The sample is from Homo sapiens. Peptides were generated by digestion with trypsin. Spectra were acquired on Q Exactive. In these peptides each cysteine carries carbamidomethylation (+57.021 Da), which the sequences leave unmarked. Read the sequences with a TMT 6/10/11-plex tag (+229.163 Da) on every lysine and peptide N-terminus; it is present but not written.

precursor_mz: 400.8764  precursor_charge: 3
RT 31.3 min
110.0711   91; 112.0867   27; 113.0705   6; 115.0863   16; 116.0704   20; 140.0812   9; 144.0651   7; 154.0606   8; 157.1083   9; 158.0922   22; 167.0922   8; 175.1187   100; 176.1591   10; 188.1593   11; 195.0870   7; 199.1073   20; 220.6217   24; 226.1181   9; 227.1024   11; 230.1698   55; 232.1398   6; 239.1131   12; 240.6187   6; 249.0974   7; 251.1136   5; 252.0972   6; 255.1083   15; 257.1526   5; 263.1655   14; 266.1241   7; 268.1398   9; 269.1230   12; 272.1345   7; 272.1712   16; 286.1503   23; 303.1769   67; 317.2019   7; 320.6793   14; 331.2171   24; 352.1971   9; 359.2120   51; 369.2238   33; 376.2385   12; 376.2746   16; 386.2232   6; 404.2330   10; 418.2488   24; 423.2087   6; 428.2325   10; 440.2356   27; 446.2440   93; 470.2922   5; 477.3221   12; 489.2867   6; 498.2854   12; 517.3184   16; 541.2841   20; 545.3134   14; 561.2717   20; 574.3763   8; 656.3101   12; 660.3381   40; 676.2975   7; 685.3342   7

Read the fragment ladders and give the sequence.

The neutral mass of the precursor (m/z 400.8764, 3+) is 1199.607 Da.

y ions, from the C-terminus, starting at water plus a proton (19.018):
y1 175.1187: +156.1009 = R
y2 303.1769: +128.0582 = Q
y3 440.2356: +137.0587 = H
y4 541.2841: +101.0485 = T
y5 656.3101: +115.0260 = D
What remains between the final y ion and the whole peptide (MH+)? 544.30 = a gap that may be E + W, after taking off the terminal +229.16 (this step gives no order)

b series read N-terminus first; origin at a proton (1.007):
b1 359.2120: +358.2047 = E with the terminal +229.16
b2 446.2440: +87.0320 = S
b3 545.3134: +99.0694 = V
b4 660.3381: +115.0247 = D

Match: ESVDTHQR, calculated mass 1199.610 Da.

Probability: 99%
Identified fragments:
m/z 175.12: y1
m/z 303.18: y2
m/z 440.24: y3
m/z 220.62: y3^2
m/z 541.28: y4
m/z 656.31: y5
m/z 359.21: b1
m/z 446.24: b2
m/z 545.31: b3
m/z 660.34: b4
m/z 157.11: y1-H2O
m/z 158.09: y1-NH3
m/z 286.15: y2-NH3
m/z 423.21: y3-NH3
m/z 428.23: b2-H2O
m/z 331.22: a1
m/z 418.25: a2
m/z 517.32: a3
m/z 239.11: int. TH
m/z 266.12: int. HQ
m/z 110.07: imm(H)
m/z 112.09: imm(R-NH3)
m/z 230.17: whole tag